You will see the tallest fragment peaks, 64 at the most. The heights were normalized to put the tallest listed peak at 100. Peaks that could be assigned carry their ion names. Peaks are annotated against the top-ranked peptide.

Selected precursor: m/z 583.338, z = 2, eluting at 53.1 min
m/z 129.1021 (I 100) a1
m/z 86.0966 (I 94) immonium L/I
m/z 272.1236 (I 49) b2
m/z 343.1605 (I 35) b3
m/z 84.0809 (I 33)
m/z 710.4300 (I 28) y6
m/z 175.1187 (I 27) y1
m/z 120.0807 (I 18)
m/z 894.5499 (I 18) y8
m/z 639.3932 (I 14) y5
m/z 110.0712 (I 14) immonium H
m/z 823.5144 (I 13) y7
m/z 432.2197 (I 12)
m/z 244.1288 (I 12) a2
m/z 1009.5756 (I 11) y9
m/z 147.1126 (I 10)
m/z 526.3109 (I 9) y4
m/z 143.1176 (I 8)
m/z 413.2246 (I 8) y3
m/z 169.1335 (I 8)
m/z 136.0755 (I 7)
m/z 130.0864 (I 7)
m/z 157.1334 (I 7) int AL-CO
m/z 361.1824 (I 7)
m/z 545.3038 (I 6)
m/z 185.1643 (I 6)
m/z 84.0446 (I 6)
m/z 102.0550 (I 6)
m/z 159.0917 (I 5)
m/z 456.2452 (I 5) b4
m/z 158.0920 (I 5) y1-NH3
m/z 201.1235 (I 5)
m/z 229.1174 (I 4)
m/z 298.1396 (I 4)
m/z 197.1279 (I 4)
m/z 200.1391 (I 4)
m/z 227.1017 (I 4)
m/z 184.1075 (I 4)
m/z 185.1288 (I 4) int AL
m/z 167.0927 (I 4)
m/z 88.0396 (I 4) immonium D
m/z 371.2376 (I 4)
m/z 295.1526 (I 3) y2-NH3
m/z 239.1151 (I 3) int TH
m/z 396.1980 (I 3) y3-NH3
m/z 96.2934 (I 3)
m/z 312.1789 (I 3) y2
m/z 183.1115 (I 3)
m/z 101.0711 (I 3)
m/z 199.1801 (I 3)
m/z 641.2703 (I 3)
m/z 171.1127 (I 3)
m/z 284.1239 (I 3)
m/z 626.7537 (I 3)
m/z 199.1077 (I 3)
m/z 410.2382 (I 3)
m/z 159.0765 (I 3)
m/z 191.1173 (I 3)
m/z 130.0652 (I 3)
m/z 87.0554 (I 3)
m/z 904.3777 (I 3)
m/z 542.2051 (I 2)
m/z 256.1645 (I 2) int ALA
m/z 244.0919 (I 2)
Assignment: [+57.0215]-VDALALITHR (confidence 85%); anything else (confidence 15%)
Modified residues: carbamidomethylation on the N-terminus | Matched intensity: 68% | Backbone bonds with an ion: 9 of 9 | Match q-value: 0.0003 | Protein match: Elongation factor 4 (lepA, P60787) | Organism: Escherichia coli | Neutral mass: 1164.661 Da

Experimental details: Organism: Escherichia coli. The peptides come from proteins digested with trypsin. The instrument was Q Exactive, and the fragmentation method was HCD.